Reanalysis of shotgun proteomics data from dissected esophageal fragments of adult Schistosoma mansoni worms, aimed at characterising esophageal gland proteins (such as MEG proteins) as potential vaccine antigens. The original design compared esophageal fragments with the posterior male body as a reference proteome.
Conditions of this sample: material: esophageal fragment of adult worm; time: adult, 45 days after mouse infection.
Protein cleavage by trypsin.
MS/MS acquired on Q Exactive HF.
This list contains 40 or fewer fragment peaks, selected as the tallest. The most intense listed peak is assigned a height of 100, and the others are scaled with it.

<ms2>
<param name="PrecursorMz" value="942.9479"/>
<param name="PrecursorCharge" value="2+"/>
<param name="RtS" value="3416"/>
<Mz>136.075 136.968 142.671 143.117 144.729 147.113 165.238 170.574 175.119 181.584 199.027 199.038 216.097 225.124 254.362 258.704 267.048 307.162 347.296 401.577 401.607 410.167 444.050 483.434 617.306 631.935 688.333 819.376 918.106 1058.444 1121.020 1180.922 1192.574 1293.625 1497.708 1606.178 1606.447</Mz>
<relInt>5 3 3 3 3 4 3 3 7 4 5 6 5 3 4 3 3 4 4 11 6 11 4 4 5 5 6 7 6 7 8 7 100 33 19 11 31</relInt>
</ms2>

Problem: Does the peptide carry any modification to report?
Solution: No modifications to list.

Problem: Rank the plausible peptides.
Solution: QSATGFTPLYMAAQENR 99%

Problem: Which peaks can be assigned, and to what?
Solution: 136.075 -> immonium Y, 175.119 -> y1, 216.097 -> b2, 617.306 -> y5, 688.333 -> y6, 819.376 -> y7, 1192.574 -> y10, 1293.625 -> y11, 1497.708 -> y13